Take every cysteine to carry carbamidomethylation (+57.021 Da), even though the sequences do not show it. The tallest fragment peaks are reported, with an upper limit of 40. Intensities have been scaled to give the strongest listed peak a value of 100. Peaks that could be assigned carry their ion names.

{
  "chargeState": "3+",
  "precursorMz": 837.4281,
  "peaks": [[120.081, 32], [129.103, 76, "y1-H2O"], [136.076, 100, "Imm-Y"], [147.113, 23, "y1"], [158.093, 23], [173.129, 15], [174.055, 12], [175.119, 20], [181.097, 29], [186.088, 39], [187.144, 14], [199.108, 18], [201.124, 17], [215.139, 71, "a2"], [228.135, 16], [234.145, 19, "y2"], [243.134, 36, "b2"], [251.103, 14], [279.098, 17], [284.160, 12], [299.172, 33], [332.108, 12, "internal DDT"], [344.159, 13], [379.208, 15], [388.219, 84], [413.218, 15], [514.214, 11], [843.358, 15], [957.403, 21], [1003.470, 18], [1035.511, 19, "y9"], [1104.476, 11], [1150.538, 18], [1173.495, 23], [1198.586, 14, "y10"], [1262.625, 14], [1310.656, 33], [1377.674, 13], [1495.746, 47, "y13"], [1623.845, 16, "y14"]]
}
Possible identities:
1. IEDDTVTIKPSLYGTCEQLLSK (confidence 0.90)
Modified residues: only the fixed ones
Matched intensity: 41%
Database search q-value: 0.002

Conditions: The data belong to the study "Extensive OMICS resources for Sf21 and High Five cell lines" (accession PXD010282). The study covers Spodoptera frugiperda and Trichoplusia ni. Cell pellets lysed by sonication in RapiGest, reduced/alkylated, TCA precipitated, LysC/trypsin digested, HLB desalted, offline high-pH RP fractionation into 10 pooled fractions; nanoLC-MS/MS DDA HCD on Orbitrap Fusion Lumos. The sample: strain: Sf21; material: cells; extract: tryptic peptides, high pH reversed-phase prefractionated; method: MaxQuant Andromeda peak list, HCD FTMS. The proteins had been digested by trypsin. Charge deconvolution was applied to those fragments whose charge was readable.